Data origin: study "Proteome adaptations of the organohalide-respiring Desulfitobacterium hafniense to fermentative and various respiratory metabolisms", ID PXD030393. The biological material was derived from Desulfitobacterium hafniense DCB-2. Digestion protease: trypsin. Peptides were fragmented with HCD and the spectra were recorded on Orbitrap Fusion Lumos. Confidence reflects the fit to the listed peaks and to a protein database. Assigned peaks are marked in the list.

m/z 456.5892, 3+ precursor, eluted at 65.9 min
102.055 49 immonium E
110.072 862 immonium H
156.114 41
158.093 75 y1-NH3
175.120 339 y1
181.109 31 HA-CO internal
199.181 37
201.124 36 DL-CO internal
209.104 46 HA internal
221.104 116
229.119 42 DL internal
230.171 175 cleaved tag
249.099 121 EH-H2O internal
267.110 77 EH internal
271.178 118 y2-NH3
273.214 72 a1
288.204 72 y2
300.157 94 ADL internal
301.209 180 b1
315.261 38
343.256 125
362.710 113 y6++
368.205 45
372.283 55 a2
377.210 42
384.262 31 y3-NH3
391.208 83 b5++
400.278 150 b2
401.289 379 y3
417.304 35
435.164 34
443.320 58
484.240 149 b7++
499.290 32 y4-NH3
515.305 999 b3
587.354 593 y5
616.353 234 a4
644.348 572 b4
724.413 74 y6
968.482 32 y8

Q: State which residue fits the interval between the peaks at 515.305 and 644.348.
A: The gap is 129.043, which matches glutamate (E), residue mass 129.043.

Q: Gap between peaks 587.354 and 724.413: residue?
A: The match is histidine (H): gap 137.059, residue mass 137.059.

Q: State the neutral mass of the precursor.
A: Applying (m/z − 1.00728) × 3 yields 1366.746 Da.

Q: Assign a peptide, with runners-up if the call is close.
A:
1. [+229.1629]-AVDEHADLLR, probability 99%

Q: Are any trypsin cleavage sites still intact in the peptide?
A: It has none.